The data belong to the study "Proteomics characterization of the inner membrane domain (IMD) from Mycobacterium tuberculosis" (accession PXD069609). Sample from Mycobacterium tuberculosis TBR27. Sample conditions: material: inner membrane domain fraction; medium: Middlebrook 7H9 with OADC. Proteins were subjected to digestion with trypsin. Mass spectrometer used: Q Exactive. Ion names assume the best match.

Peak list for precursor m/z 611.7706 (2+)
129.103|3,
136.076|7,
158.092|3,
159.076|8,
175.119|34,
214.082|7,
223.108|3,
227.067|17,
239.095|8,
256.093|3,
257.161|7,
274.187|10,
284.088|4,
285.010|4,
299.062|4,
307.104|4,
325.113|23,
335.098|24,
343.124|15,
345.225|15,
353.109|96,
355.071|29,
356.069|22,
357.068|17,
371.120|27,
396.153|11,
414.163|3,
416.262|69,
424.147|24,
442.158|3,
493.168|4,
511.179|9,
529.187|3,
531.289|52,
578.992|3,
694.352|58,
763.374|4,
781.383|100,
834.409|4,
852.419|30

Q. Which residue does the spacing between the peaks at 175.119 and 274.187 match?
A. Delta = 99.068; match: valine (V) (residue mass 99.068).

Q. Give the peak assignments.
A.
y1 +R	175.12
y2 +V	274.19
y3 +A	345.23
y4 +A	416.26
y5 +D	531.29
y6 +Y	694.35
y7 +S	781.38
y8 +A	852.42
b2 +(pyro)-QD	227.07
b3 +G	284.09
b4 +S	371.12
b5 +A	442.16
b6 +S	529.19
y1-NH3	158.09
y2-NH3	257.16
y7-H2O	763.37
y8-H2O	834.41
b4-H2O	353.11
b5-H2O	424.15
b6-H2O	511.18
a3	256.09
a4	343.12
a5	414.16
int SA	159.08
immonium Y	136.08

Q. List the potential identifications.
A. (pyro)-QDGSASYDAAVR (confident)

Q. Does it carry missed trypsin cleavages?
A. Missed sites: 0.